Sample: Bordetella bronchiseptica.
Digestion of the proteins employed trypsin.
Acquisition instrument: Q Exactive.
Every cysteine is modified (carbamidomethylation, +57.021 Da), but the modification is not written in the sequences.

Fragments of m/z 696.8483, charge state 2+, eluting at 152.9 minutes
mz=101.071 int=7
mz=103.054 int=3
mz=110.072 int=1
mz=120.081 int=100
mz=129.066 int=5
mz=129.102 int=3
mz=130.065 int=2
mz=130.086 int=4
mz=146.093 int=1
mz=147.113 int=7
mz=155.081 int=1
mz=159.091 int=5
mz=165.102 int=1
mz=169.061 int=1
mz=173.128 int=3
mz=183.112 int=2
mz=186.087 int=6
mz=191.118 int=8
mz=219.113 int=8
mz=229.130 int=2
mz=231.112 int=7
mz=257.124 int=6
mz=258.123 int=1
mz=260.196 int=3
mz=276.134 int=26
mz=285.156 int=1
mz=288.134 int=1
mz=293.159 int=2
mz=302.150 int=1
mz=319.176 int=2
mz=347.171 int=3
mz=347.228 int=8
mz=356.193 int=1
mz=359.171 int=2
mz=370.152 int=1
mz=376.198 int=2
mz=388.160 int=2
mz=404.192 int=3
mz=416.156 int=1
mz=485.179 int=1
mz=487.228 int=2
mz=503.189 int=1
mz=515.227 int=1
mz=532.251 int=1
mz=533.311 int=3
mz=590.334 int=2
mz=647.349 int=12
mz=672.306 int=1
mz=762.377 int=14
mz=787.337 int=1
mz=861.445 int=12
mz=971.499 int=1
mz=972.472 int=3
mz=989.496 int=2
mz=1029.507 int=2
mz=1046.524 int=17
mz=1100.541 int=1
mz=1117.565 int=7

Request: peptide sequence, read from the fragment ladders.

The 2+ precursor at m/z 696.8483 corresponds to a neutral mass of 1391.682 Da.

Take water plus a proton (19.018) as the start and read the y series from the C-terminus:
y1 147.113: +128.095 = K
y2 260.196: +113.083 = L/I
y3 347.228: +87.032 = S
y4 533.311: +186.083 = W
y5 590.334: +57.023 = G
y6 647.349: +57.015 = G
y7 762.377: +115.028 = D
y8 861.445: +99.068 = V
y9 989.496: +128.051 = Q
y10 1046.524: +57.028 = G
y11 1117.565: +71.041 = A
From the final y ion to the full peptide (MH+): 275.12 = possibly F + Q, or K + M(+15.99)

b series, N-terminal residue first, counted from a proton (1.007):
b? 129.066: +128.059 = possibly Q, or A + G
b? 276.134: +147.068 = F
b? 347.171: +71.037 = A
b? 404.192: +57.021 = G
b? 532.251: +128.059 = Q

The steps fix [128.059 Da]FAGQVDGGWSLK, where a mass stands for residues that they leave open. L is written for L/I.

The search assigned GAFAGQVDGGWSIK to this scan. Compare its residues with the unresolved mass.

Gap 128.059 -> GA (128.059)
Calculated mass 1391.683 Da; observed 1391.682 Da.

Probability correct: 99%
Peaks accounted for:
mz,ion
101.071,a2
120.081,imm. F
129.066,b2
129.102,y1-H2O
130.086,y1-NH3
147.113,y1
159.091,imm. W
186.087,GQ internal
191.118,AF-CO internal
219.113,AF internal
257.124,AGQ internal
258.123,b3-H2O
260.196,y2
276.134,b3
285.156,GQV internal
319.176,a4
347.171,b4
347.228,y3
356.193,AGQV internal
376.198,a5
388.160,GGWS internal
404.192,b5
416.156,DGGW internal
515.227,b6-NH3
532.251,b6
533.311,y4
590.334,y5
647.349,y6
762.377,y7
861.445,y8
971.499,y9-H2O
972.472,y9-NH3
989.496,y9
1029.507,y10-NH3
1046.524,y10
1100.541,y11-NH3
1117.565,y11